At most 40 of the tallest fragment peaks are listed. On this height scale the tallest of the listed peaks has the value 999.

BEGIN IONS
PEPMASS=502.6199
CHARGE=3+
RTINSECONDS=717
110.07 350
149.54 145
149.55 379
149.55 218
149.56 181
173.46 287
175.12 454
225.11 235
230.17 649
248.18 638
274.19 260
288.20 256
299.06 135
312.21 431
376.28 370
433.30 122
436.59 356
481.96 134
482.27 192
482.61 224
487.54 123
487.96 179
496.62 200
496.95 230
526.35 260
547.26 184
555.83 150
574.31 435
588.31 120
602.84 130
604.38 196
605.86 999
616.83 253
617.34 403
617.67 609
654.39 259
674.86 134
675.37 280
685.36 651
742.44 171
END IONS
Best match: no reliable match

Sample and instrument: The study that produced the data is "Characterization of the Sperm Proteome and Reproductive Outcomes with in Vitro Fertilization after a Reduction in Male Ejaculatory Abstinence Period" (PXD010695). The origin of the sample is Homo sapiens. Conditions of this sample: material: sperm from semen; clinical group: normal. The enzyme used for digestion was trypsin. Tandem mass spectra were obtained on Orbitrap Fusion by means of HCD fragmentation.